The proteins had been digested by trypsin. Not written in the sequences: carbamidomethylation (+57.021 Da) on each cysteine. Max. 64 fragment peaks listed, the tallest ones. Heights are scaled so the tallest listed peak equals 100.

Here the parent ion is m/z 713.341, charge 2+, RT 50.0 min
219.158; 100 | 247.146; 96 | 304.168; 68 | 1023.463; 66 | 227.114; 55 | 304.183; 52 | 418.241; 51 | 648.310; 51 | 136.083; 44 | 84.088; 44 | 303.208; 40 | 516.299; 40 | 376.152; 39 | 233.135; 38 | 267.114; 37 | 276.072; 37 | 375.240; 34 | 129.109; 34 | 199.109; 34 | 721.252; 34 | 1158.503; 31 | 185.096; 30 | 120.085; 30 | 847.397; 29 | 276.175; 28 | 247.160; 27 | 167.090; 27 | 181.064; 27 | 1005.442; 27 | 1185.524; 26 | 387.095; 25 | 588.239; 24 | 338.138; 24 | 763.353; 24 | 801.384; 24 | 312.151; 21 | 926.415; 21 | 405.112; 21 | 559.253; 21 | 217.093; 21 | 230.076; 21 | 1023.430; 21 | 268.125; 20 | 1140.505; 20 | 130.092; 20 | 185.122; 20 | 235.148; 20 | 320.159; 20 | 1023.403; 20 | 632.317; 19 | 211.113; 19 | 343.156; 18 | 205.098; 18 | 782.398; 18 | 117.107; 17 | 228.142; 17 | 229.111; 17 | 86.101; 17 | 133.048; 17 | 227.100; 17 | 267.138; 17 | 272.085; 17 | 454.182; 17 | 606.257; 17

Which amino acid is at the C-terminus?
The residue is lysine (K).

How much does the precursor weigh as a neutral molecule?
The expression (m/z − 1.00728) × 2 evaluates to 1424.667 Da.

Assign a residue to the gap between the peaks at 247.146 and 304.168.
The separation is 57.022, consistent with glycine (G) at residue mass 57.021.

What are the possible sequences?
VFGVPYDTEN[Deamidated]GVK 0.98

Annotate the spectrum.
219.16 = a2+; 247.15 = b2+; 304.17 = b3+; 1023.46 = y9+; 418.24 = y4+; 648.31 = y6+; 303.21 = y3+; 376.15 = internal-PYD; 120.09 = imm(F); 276.18 = a3+; 1005.44 = y9-H2O+; 763.35 = y7+; 926.42 = y8+; 130.09 = y1-NH3+

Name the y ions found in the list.
y3, y4, y6, y7, y8 and y9.

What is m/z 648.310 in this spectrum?
mz=648.310; ion=y6+; description=the last 6 residues (TENGVK), charge 1+

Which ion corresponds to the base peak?
m/z 219.158 is assigned as a2+, that is, the first 2 residues (VF), charge 1+, minus CO.

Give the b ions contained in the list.
b2 and b3.